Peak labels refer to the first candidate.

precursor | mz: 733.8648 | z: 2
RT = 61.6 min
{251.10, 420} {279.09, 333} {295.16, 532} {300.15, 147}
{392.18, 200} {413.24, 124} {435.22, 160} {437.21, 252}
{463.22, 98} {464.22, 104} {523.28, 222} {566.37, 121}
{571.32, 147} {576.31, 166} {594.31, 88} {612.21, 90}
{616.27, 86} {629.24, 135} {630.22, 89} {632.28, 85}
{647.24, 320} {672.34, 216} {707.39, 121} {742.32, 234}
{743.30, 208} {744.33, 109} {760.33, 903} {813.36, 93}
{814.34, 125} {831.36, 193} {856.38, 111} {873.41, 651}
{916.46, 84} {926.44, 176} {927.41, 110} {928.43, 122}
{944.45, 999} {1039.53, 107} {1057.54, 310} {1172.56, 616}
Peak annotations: 295.16 y2; 523.28 y4; 594.31 y5; 707.39 y6; 632.28 b6; 760.33 b7; 873.41 b8; 944.45 b9; 1057.54 b10; 1172.56 b11; 392.18 y3-H2O; 576.31 y5-H2O; 742.32 b7-H2O; 743.30 b7-NH3; 856.38 b8-NH3; 926.44 b9-H2O; 927.41 b9-NH3; 1039.53 b10-H2O; 916.46 a9; 413.24 internal-LAID; 463.22 internal-AIDY
Candidate: ISQGDMQLAIDYL (99%)
Calculated monoisotopic mass: 1465.7123 Da | Intensity explained: 65% | Observed mass: 1465.715 Da

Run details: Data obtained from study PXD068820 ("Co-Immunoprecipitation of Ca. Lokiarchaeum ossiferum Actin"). The sample material stems from Candidatus Lokiarchaeum ossiferum. Experimental condition: material: formaldehyde-crosslinked cell lysate; treatment: IgG beads (control); extract: immunoprecipitation, on-bead digest. Enzyme used for proteolysis: trypsin. These spectra were measured on timsTOF HT.